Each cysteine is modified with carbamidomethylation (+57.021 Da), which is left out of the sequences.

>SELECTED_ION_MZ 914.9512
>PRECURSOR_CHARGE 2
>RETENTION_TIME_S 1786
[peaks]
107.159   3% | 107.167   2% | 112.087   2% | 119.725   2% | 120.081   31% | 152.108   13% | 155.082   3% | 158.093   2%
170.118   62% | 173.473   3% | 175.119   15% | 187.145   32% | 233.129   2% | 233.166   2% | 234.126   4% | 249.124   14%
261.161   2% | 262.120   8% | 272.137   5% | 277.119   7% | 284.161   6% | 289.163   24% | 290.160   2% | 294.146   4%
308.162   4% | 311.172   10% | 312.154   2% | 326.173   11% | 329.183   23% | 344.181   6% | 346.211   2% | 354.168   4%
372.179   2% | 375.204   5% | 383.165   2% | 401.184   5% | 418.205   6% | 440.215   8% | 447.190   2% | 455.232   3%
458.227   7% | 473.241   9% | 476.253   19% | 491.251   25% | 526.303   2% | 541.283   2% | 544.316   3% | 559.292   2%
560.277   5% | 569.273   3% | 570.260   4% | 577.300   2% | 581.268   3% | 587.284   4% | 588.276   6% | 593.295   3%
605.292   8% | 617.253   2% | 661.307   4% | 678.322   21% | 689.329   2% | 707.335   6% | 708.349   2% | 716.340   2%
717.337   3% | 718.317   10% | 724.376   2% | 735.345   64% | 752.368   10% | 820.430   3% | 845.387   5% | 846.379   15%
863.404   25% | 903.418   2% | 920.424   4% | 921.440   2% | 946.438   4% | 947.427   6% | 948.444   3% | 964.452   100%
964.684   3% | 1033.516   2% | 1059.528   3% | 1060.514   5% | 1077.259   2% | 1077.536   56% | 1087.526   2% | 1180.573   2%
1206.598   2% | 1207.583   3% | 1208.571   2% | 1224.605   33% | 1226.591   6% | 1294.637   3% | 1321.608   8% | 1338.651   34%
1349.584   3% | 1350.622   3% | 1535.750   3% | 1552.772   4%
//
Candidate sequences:
1. FEK(+86.04)NFITQGPYENR (0.90)
Formula: C83H121N21O26
Calculated monoisotopic mass: 1827.8792 Da
Error: +4.7 ppm
Observed mass: 1827.888 Da
Residues the ladder does not order: F1-E2
Peak annotations: 175.12 y1, 289.16 y2, 418.21 y3, 581.27 y4, 678.32 y5, 735.35 y6, 863.40 y7, 964.45 y8, 1077.54 y9, 1224.61 y10, 1338.65 y11, 1552.77 y12, 277.12 b2, 491.25 b3, 605.29 b4, 752.37 b5, 158.09 y1-NH3, 272.14 y2-NH3, 717.34 y6-H2O, 718.32 y6-NH3, 845.39 y7-H2O, 846.38 y7-NH3, 946.44 y8-H2O, 947.43 y8-NH3, 1059.53 y9-H2O, 1060.51 y9-NH3, 1206.60 y10-H2O, 1207.58 y10-NH3, 1535.75 y12-NH3, 473.24 b3-H2O, 587.28 b4-H2O, 249.12 a2, 577.30 a4, 155.08 internal GP, 233.17 internal FI-CO, 234.13 internal NF-CO, 261.16 internal FI, 262.12 internal NF, 326.17 internal EK(+86.04)-H2O, 329.18 internal K(+86.04)N, 344.18 internal EK(+86.04), 375.20 internal NFI, 440.22 internal EK(+86.04)N-H2O, 447.19 internal GPYE, 458.23 internal EK(+86.04)N, 476.25 internal K(+86.04)NF, 112.09 R-NH3 immonium, 120.08 F immonium

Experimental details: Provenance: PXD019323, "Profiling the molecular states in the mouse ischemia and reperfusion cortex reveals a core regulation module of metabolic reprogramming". Sample organism: Mus musculus. The enzyme used for digestion was trypsin. Instrument: Q Exactive Plus (fragmentation by HCD).